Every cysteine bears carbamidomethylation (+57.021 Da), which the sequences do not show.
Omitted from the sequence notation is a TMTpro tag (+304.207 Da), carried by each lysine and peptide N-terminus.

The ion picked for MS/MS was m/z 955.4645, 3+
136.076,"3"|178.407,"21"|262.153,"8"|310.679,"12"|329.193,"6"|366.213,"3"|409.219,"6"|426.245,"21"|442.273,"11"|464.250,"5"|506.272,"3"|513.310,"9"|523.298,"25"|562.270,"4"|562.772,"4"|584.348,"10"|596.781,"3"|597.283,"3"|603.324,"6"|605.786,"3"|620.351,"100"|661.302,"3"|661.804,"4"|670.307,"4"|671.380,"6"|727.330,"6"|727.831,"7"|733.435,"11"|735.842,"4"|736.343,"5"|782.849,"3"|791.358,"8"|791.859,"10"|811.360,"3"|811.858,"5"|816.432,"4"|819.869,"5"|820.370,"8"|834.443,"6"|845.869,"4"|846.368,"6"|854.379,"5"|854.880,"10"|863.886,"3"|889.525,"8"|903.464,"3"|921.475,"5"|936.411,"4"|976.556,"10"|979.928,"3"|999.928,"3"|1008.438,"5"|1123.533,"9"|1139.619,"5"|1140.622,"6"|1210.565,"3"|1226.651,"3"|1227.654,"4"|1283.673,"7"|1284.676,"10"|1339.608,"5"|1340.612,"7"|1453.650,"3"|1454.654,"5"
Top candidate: HAASYSSDSENQGSYSGVIPPPPGR, confident
Formula: C117[13C]7H187N33[15N]2O43; Precursor error: +0.7 ppm; Intensity explained: 89%; Bonds covered: 20 of 24; Protein match: RalBP1-associated Eps domain-containing protein 1 (REPS1, Q96D71); Location: 112-136; Measured neutral mass: 2863.372 Da; Residues the ladder does not order: S7-D8, G17-V18, P23-R25
Annotation: 329.193 (y3), 426.245 (y4), 523.298 (y5), 262.153 (y5++), 620.351 (y6), 310.679 (y6++), 733.435 (y7), 889.525 (y9), 976.556 (y10), 1139.619 (y11), 1226.651 (y12), 1283.673 (y13), 442.273 (b1), 513.310 (b2), 584.348 (b3), 671.380 (b4), 834.443 (b5), 921.475 (b6), 1123.533 (b8), 562.270 (b8++), 1210.565 (b9), 605.786 (b9++), 1339.608 (b10), 670.307 (b10++), 1453.650 (b11), 727.330 (b11++), 791.358 (b12++), 819.869 (b13++), 409.219 (y4-NH3), 506.272 (y5-NH3), 603.324 (y6-NH3), 816.432 (b5-H2O), 903.464 (b6-H2O), 596.781 (b9-H2O++), 661.302 (b10-H2O++), 782.849 (b12-NH3++), 811.360 (b13-NH3++), 854.379 (b14-H2O++), 936.411 (b15-NH3++), 979.928 (b16-NH3++), 1008.438 (b17-NH3++), 136.076 (imm Y), 562.772 (b8++ isotope), 597.283 (b9-H2O++ isotope), 661.804 (b10-H2O++ isotope), 727.831 (b11++ isotope), 791.859 (b12++ isotope), 811.858 (b13-NH3++ isotope), 820.370 (b13++ isotope), 854.880 (b14-H2O++ isotope), 1140.622 (y11 isotope), 1227.654 (y12 isotope), 1284.676 (y13 isotope), 1340.612 (b10 isotope), 1454.654 (b11 isotope)

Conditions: The sample analysed here came from Homo sapiens. Digestion: trypsin. Precursors were fragmented using HCD; instrument: Orbitrap Fusion Lumos.